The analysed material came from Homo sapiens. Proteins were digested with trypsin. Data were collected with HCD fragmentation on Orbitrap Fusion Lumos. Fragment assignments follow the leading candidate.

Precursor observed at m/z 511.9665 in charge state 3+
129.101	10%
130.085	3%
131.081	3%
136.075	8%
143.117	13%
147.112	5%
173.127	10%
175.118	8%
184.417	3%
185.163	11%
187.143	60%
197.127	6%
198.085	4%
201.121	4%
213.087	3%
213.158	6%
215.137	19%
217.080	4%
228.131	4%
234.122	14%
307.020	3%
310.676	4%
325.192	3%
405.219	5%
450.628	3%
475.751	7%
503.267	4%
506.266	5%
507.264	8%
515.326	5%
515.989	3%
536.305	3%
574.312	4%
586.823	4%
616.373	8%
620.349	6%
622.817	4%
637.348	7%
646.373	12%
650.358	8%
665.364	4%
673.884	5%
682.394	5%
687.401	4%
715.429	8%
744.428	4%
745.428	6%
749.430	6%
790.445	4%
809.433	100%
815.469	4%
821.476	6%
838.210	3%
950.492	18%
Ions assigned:
143.117: a1
175.118: y1
310.676: b5++
507.264: b4
515.326: y4
616.373: y5
620.349: b5
673.884: y12-NH3++
682.394: y12++
744.428: y6
790.445: b7
815.469: y7
Possible sequences:
- (+57.02)-LQAHLVAQTNLLR	strong
Molecular formula: C67H116N22O19 | Error: -0.7 ppm | Backbone bonds with an ion: 8 of 12 | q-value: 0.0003 | Protein: Myc box-dependent-interacting protein 1 (BIN1, O00499) | Protein positions: 190-202